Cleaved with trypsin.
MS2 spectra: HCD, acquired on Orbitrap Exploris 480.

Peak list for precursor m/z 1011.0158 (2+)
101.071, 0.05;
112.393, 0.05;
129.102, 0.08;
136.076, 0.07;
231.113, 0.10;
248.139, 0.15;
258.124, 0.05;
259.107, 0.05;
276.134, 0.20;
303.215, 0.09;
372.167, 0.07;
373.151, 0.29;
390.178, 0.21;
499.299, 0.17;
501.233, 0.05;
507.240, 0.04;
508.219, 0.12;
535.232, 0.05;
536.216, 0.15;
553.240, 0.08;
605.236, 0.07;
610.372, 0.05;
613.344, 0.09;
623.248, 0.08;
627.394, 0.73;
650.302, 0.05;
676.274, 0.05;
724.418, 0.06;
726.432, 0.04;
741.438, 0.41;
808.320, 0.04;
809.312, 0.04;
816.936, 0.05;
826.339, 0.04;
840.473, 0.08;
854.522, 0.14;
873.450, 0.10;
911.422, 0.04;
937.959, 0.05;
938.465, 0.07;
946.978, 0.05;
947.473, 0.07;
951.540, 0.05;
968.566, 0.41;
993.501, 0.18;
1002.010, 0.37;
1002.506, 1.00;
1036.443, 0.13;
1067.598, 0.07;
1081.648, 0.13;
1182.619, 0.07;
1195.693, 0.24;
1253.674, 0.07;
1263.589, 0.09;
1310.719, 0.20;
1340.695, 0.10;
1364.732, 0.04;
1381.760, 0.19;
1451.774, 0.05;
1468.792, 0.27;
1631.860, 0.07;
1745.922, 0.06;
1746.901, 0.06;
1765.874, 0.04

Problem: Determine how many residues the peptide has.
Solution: Length: 17 residues.

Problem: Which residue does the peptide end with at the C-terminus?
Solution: K = lysine.

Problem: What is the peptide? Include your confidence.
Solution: QFNYSADNINLNPNIRK
Confidence: 0.99

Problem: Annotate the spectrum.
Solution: [(101.071, "a1"), (129.102, "y1-H2O"), (136.076, "Imm-Y"), (248.139, "a2"), (258.124, "b2-H2O"), (259.107, "b2-NH3"), (276.134, "b2"), (303.215, "y2"), (372.167, "b3-H2O"), (373.151, "b3-NH3"), (390.178, "b3"), (535.232, "b4-H2O"), (536.216, "b4-NH3"), (553.240, "b4"), (610.372, "y5-NH3"), (623.248, "b5-NH3"), (627.394, "y5"), (724.418, "y6-NH3"), (741.438, "y6"), (808.320, "b7-H2O"), (809.312, "b7-NH3"), (826.339, "b7"), (854.522, "y7"), (873.450, "y15++"), (937.959, "b16++"), (938.465, "y16-NH3++"), (946.978, "y16++"), (947.473, "y16++ isotope"), (951.540, "y8-NH3"), (968.566, "y8"), (1002.010, "parent-H2O++"), (1002.506, "parent-NH3++"), (1036.443, "b9-NH3"), (1081.648, "y9"), (1195.693, "y10"), (1310.719, "y11"), (1364.732, "y12-NH3"), (1381.760, "y12"), (1451.774, "y13-NH3"), (1468.792, "y13"), (1631.860, "y14")]